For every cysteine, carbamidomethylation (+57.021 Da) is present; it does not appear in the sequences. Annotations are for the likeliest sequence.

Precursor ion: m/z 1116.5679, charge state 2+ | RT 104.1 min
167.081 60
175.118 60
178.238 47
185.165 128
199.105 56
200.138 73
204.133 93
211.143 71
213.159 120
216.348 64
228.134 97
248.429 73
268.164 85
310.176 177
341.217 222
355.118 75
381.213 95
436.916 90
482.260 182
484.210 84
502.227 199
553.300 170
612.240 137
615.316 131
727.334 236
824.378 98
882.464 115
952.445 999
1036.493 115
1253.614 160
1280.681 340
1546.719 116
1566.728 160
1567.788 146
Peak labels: 310.18 y2+ +YK; 381.21 y3+ +A; 482.26 y4+ +T; 553.30 y5+ +A; 1280.68 y12+; 213.16 b2+ +LV; 341.22 b3+ +Q; 824.38 b6+ +WCH; 952.45 b8+ +GA; 727.33 b13++; 1566.73 b14+ +L; 185.17 a2+; 200.14 int VQ-CO; 228.13 int VQ; 355.12 int CHG; 502.23 int PGFAE; 615.32 int PGFAEL
Suggested sequence: LVQWCHGAPGFAELLATAYK (99%)
Molecular formula: C104H154N26O27S; Calculated mass: 2231.1197 Da; Mass error: +0.7 ppm; Backbone bonds with an ion: 10 of 19; Neutral mass: 2231.121 Da

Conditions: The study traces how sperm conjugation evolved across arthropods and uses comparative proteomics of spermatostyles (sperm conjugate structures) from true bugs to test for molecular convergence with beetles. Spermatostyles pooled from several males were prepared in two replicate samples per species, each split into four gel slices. Conditions of this sample: organism: Cuerna striata; material: spermatostyles (pooled from several males); extract: SDS-PAGE gel slice, in-gel tryptic digest; fraction: gel slice 2. Proteolytic enzyme: trypsin. The experiment used Orbitrap Fusion Lumos as its mass spectrometer.